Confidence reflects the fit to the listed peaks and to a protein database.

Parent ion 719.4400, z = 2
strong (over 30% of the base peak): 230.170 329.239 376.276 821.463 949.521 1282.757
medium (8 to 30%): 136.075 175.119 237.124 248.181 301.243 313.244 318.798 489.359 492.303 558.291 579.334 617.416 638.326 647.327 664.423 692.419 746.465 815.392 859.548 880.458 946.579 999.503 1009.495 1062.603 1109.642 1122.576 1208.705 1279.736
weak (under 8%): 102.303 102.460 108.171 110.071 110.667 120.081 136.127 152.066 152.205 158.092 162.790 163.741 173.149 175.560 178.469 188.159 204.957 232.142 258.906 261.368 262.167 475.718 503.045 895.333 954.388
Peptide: (+229.16)-VYSLEQLK(+229.16)
Est. probability: 0.99
PTMs: a TMT 6/10/11-plex tag on the N-terminus and a TMT 6/10/11-plex tag on K8
Molecular formula: C61[13C]8H114N12[15N]2O18
Calculated mass: 1436.8645 Da
Error: +0.7 ppm
Bonds covered: 7 of 7
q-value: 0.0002
Stretches of unproven order: none
Peak assignments:
Y immonium: 136.075
tag ion: 230.170
a1: 301.243
b1: 329.239
y1: 376.276
y2: 489.359
b2: 492.303
b3: 579.334
y3: 617.416
a4: 664.423
b4: 692.419
y4: 746.465
b5: 821.463
y5: 859.548
y6: 946.579
b6: 949.521
b7: 1062.603
y7: 1109.642

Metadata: Species of origin: Canis lupus familiaris. The sample: strain: MDCK-II. The digestion used trypsin. The spectra were recorded on Orbitrap Fusion Lumos.